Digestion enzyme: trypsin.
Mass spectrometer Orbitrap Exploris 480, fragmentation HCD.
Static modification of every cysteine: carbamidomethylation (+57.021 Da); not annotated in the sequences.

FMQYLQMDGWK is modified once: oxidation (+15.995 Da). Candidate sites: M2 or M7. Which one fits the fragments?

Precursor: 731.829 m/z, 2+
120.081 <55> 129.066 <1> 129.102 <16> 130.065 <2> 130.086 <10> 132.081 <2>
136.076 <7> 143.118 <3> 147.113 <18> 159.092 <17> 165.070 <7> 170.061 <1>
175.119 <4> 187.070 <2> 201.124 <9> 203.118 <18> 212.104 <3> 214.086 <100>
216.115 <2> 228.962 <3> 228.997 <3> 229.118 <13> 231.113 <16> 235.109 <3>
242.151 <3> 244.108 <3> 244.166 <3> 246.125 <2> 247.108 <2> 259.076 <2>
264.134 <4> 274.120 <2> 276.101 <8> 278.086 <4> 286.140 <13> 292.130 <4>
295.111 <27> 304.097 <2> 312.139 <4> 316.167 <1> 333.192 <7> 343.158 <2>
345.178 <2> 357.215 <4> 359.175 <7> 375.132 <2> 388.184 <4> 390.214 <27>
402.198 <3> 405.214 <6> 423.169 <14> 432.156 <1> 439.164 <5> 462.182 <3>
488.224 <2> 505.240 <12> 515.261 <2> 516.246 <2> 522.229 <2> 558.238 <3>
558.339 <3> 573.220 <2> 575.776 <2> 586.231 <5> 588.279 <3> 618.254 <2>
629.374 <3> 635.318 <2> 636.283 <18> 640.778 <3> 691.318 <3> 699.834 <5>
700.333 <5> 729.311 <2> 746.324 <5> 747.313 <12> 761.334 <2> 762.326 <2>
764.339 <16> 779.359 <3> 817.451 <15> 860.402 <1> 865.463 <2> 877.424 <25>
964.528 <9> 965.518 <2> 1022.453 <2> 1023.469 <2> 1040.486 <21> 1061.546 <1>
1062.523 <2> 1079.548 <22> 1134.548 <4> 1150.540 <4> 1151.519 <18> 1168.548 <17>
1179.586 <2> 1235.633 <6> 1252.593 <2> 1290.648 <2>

Modification site M2, peptide FM[Oxidation]QYLQMDGWK. Looking at b2 at 295.111, y7 at 877.424 and y8 at 1040.486, the match is with M2, not with M7.

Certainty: near certain
Interpreted peaks: F immonium = 120.081; y1-H2O = 129.102; y1-NH3 = 130.086; Y immonium = 136.076; y1 = 147.113; W immonium = 159.092; internal GW-CO = 216.115; b2-CH4SO = 231.113; internal LQ = 242.151; internal GW = 244.108; internal QY-CO = 264.134; internal M[Oxidation]Q = 276.101; internal QY = 292.130; b2 = 295.111; internal MDG = 304.097; y2-NH3 = 316.167; y2 = 333.192; internal QMD = 375.132; y3 = 390.214; internal QYL = 405.214; b3 = 423.169; internal QMDG = 432.156; internal M[Oxidation]QY = 439.164; y4 = 505.240; a4 = 558.238; y9-H2O++ = 575.776; b4 = 586.231; b5-CH4SO = 635.318; y5 = 636.283; p-CH4SO++ = 699.834; p-CH4SO++ isotope = 700.333; y6-H2O = 746.324; y6-NH3 = 747.313; y6 = 764.339; y7-NH3 = 860.402; y7 = 877.424; y8-NH3 = 1023.469; y8 = 1040.486; y9-H2O = 1150.540; y9-NH3 = 1151.519; y9 = 1168.548